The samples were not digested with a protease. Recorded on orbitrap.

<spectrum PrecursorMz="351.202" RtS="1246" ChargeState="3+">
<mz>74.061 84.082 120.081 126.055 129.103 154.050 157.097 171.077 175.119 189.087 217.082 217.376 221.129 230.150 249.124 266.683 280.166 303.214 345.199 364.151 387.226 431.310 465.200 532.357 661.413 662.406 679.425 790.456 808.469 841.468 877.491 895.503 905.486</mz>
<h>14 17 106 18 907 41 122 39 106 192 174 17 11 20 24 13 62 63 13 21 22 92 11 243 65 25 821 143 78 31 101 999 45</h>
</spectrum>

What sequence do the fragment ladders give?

The precursor's neutral mass is 1050.584 Da, given m/z 351.202 and charge 3+.

Reading from the C-terminal end, the y series starts at water plus a proton (19.018):
y1 175.119: +156.101 = R
y2 303.214: +128.095 = K
y3 431.310: +128.096 = K
y4 532.357: +101.047 = T
y5 679.425: +147.068 = F
y6 808.469: +129.044 = E
y7 895.503: +87.034 = S
Final y -> MH+: 156.09 = a gap, perhaps R, or G + V

What the steps support is [156.09]SEFTKKR; they leave the rest open.

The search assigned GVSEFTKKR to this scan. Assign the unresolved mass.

Gap 156.09 -> GV (156.090)
The whole peptide comes to 1050.582 Da, against 1050.584 measured.

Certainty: 99%
Marked peaks: 74.06 = imm. T, 84.08 = imm. K-NH3, 120.08 = imm. F, 129.10 = a2, 157.10 = b2, 175.12 = y1, 189.09 = int SE-CO, 217.08 = int SE, 221.13 = int FT-CO, 230.15 = int TK, 249.12 = int FT, 266.68 = y4++, 303.21 = y2, 345.20 = p-H2O+++, 364.15 = int SEF, 431.31 = y3, 465.20 = int SEFT, 532.36 = y4, 661.41 = y5-H2O, 662.41 = y5-NH3, 679.43 = y5, 790.46 = y6-H2O, 808.47 = y6, 895.50 = y7